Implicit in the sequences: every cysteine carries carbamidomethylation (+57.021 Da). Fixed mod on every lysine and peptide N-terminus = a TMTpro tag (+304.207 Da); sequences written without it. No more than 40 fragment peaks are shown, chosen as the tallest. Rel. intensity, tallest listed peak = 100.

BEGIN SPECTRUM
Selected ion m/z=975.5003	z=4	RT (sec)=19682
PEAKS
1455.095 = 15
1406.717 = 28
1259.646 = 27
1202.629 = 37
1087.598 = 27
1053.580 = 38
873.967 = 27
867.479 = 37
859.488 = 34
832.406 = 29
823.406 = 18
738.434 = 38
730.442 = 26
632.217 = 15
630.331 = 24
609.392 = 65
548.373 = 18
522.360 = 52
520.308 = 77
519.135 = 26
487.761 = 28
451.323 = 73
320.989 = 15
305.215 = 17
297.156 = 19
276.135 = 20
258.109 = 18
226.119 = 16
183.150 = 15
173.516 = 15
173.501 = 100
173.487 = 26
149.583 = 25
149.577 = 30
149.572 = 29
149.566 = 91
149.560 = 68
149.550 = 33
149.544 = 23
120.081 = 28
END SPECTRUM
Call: SQPLEDLDGFQELFQTPAGASNPVSVEESAK
Chance of being right: 90%
Modifications: only the fixed ones
Formula: C159[13C]14H270N38[15N]4O59
Theoretical neutral mass: 3897.9769 Da
Error: -1.2 ppm
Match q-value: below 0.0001
Measured neutral mass: 3897.972 Da
Residues the ladder does not order: S1-Q2, P3-L4, D6-L7, Q11-T16, P17-V24, S25-V26
Matched peaks: y1 = 451.32, y2 = 522.36, y3 = 609.39, y4 = 738.43, y5 = 867.48, y7 = 1053.58, y15^2 = 873.97, b2 = 520.31, b4 = 730.44, b5 = 859.49, b7 = 1087.60, b8 = 1202.63, b9 = 1259.65, b10 = 1406.72, int(QP) = 226.12, int(QE) = 258.11, int(FQ) = 276.14, int(PAGA) = 297.16, F immonium = 120.08, tag ion = 305.22

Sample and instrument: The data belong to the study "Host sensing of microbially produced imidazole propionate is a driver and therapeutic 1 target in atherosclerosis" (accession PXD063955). The sample was taken from Mus musculus. Cleavage enzyme: trypsin. These are HCD spectra acquired on Orbitrap Fusion.